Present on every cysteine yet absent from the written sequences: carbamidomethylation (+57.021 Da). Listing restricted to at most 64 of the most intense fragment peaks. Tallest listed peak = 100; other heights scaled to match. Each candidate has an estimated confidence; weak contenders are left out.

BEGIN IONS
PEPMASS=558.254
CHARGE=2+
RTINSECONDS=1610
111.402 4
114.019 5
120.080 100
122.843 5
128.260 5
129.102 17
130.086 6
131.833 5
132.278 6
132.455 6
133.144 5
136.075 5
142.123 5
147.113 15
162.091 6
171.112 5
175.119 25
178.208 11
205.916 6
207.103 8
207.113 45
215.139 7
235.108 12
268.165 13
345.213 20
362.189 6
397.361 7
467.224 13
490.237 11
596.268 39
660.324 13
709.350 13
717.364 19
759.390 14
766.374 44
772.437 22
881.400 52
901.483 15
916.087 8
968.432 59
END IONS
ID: FSDGIEYER
Estimated confidence: 99%
Modified residues: none
Elemental formula: C49H70N12O18
Calculated mass: 1114.4931 Da
Matched intensity: 61%
Backbone bonds with an ion: 7 of 8
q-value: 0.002
Protein match: T9SS C-terminal target domain-containing protein (Fjoh_2703, A5FGD6)
Position in protein: 46-54
Species: Flavobacterium johnsoniae
Termini: one end was not made by the enzyme
Order taken from the database: Y7-E8
Peak assignments:
120.080 → immonium F
968.432 → y8
881.400 → y7
207.113 → a2
766.374 → y6
596.268 → y4
175.119 → y1
467.224 → y3
709.350 → y5
235.108 → b2
171.112 → int. GI
136.075 → immonium Y

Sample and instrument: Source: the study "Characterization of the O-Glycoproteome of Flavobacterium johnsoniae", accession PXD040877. Sample from Flavobacterium johnsoniae UW101. Sample conditions: strain: UW101; extract: SDS-PAGE gel bands, trypsin digest. Proteins were cut into peptides with trypsin. Spectrometer: Orbitrap Fusion Lumos.